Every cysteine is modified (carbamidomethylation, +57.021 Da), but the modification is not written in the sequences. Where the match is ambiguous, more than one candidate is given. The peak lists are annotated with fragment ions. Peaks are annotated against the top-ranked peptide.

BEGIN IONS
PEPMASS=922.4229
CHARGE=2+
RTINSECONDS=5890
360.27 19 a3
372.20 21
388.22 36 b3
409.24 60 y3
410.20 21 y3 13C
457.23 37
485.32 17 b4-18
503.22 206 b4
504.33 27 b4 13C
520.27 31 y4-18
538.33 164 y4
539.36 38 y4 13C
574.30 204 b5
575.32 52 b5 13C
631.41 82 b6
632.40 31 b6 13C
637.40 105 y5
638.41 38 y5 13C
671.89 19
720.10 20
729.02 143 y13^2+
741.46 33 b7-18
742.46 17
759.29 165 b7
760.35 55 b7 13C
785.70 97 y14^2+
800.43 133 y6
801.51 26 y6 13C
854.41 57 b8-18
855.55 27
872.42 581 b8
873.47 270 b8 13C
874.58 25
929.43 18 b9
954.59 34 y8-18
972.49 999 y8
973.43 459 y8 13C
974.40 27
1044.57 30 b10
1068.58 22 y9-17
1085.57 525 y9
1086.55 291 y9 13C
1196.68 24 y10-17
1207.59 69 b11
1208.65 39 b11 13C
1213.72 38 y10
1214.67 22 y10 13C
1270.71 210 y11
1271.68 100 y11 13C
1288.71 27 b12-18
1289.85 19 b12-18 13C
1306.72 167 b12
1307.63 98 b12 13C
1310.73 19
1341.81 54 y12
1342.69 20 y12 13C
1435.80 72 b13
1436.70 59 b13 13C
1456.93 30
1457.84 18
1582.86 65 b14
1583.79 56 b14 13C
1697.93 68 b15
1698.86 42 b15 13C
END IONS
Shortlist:
1. [Gln->pyro-Glu]-QYIDAGQIGDYVEFDK - very high
Monoisotopic mass: 1842.8312 Da
Explained intensity: 96%
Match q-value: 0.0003
Protein match: P110 membrane protein (p110, Q600G1)
Location: 704-719
Protein's organism: Mesomycoplasma hyopneumoniae
Stretches of unproven order: Q1-Y2

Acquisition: Species in the dataset: Mesomycoplasma hyopneumoniae 232 and Mycoplasma feriruminatoris. Conditions of this sample: strain: 232; material: cells; medium: Hayflick medium without glucose with 0.5% sodium pyruvate; time: 48 h growth. The protease used was trypsin. The spectra come from LTQ Orbitrap Velos, and fragmentation was by CID. MS2 resolution: low (0.5 m/z tolerance).